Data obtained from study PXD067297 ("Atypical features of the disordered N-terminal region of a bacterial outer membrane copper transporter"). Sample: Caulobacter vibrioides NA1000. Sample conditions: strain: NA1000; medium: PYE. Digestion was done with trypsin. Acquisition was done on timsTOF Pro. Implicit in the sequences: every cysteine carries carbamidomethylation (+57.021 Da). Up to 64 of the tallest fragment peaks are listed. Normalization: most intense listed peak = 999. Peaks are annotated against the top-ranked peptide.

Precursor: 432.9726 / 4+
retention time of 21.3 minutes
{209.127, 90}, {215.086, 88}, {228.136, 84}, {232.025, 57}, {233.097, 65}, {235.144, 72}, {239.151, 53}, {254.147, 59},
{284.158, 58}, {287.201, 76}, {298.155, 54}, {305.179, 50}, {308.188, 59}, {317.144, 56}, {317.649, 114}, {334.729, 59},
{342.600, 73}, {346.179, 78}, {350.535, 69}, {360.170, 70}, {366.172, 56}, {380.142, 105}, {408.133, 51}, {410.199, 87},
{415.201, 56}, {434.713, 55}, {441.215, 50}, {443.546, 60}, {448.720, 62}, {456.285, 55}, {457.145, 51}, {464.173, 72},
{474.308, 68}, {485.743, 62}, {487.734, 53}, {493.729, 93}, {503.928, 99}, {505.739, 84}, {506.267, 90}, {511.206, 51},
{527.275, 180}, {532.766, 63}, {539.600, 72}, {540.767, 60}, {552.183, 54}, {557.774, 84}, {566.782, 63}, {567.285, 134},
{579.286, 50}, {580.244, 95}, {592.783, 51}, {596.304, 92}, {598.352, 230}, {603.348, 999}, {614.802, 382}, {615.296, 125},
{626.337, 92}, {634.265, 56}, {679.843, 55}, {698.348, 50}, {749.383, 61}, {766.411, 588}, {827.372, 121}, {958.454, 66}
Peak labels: 305.179: y3, 614.802: y11^2+, 410.199: y11^3+, 317.649: y6-H2O^2+, 366.172: y7-H2O^2+, 557.774: y10-NH3^2+
Shortlist:
1) LCVKPPERPDTMTGK (prob. 60%)